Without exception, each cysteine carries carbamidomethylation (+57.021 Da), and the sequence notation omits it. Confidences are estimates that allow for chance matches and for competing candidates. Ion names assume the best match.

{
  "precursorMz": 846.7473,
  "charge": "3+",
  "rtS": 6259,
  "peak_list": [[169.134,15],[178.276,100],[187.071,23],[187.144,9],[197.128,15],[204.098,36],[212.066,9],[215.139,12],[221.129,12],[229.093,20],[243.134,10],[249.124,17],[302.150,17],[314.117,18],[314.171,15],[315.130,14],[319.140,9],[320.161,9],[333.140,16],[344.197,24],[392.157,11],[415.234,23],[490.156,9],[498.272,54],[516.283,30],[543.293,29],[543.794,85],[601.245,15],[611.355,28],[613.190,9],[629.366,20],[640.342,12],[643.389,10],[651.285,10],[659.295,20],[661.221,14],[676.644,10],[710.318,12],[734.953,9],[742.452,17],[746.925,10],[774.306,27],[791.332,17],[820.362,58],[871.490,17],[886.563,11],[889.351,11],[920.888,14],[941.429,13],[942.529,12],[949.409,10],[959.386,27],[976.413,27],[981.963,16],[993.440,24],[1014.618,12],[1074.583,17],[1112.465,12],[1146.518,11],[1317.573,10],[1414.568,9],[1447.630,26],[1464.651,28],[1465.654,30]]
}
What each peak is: y(2) 204.098 | y(3) 333.140 | y(10) 1074.583 | b(2) 229.093 | b(3) 392.157 | b(7) 791.332 | b(9) 976.413 | b(10) 1146.518 | b(12) 1317.573 | b(12)++ 659.295 | b(13) 1464.651 | y(2)-NH3 187.071 | y(3)-H2O 315.130 | b(2)-NH3 212.066 | b(4)-NH3 490.156 | b(6)-NH3 661.221 | b(7)-NH3 774.306 | b(9)-NH3 959.386 | b(13)-NH3 1447.630 | int. GFP 302.150 | int. IEA 314.171 | int. NGF 319.140 | int. FAT 320.161 | int. FPV 344.197 | int. PVFA 415.234 | int. PVFAT 516.283 | int. PVFATI 629.366 | b(13) iso1 1465.654
Top candidate: NNYDGNLNAK[Acetyl]NGFPVFATIIEAN
Posterior probability: 90%
PTMs: acetylation on K10
Molecular formula: C113H168N30O37
Theoretical neutral mass: 2537.2187 Da
Explained intensity: 42%
Bond coverage: 9 of 22
Species: Saccharomyces cerevisiae
Precursor neutral mass: 2537.220 Da
Order not fixed by the main ion series: D4-L7, N8-A9, N11-G12, P14-I20, A22-N23

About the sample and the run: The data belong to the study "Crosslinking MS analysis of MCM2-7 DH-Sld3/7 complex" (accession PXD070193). The sample originates from Saccharomyces cerevisiae. Crosslinking mass spectrometry was used to check the 3D organisation of the phosphorylated MCM2-7 double hexamer bound to Sld3-Sld7, especially the flexible Sld3/7 regions, in support of cryo-EM models. A single BS3-crosslinked preparation was digested and fractionated by size exclusion chromatography, and each fraction was analysed by LC-MS/MS, with some fractions injected twice. The protein sample was treated with trypsin for digestion. Measured on Orbitrap Fusion Lumos.